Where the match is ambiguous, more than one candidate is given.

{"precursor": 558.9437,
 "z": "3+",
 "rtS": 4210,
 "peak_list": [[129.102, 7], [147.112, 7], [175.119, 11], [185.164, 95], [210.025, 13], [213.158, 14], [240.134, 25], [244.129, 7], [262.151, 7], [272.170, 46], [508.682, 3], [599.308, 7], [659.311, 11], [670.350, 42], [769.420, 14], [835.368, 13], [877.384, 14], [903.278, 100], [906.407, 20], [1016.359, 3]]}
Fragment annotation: b6+ at 670.35, y8+ at 906.41, b7+ at 769.42, y7+ at 835.37, y1-H2O+ at 129.10, y2-H2O+ at 244.13, b5+ at 599.31, y1+ at 147.11
Assignment: IERAEAVADDETLDK (confidence 0.90)
Monoisotopic mass: 1673.8108 Da
Error: -0.9 ppm
Share of listed intensity explained: 25%
Bond coverage: 5 of 14
Protein's organism: Pseudomonas putida
Measured neutral mass: 1673.809 Da
Order taken from the database: I1-E5, D9-D14

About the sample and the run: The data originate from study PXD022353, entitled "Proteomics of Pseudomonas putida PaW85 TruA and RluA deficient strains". Source species: Pseudomonas putida KT2440. Recorded for this sample: strain: PaW85 (KT2440 isogenic); material: whole cells; genotype: rluA deletion; medium: M9 glucose + casamino acids; time: mid-log phase. Protein cleavage by trypsin. The mass spectrometer used for acquisition was LTQ Orbitrap XL.